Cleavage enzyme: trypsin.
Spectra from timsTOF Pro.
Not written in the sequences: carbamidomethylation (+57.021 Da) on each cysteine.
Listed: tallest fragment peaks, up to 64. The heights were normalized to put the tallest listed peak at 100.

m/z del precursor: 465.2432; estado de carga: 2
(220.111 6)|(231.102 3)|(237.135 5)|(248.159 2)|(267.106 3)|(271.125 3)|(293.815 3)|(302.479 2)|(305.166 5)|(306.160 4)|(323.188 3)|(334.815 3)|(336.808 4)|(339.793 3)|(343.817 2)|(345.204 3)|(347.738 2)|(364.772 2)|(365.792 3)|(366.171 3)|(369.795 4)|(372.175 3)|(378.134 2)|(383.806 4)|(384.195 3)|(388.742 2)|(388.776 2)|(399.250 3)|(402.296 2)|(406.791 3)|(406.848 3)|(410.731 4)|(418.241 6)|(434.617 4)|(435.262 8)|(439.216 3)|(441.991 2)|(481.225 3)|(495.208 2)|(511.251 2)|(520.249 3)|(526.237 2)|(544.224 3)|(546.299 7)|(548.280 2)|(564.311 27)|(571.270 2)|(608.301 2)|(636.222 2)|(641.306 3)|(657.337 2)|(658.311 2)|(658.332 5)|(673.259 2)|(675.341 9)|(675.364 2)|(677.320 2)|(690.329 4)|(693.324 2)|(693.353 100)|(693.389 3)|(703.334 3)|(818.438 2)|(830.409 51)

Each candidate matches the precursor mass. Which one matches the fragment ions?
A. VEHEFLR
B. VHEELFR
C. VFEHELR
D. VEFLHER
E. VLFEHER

The answer is B, VHEELFR. Matched fragment ions of the b and y series: 3 for A, 5 for B, 1 for C, 1 for D and 1 for E.

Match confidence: almost certain, 99%
Peak assignments: 564.31 is y4, 693.35 is y5, 830.41 is y6, 237.14 is b2, 608.30 is b5, 418.24 is y3-NH3, 546.30 is y4-H2O, 675.34 is y5-H2O, 267.11 is HE internal, 372.18 is EEL internal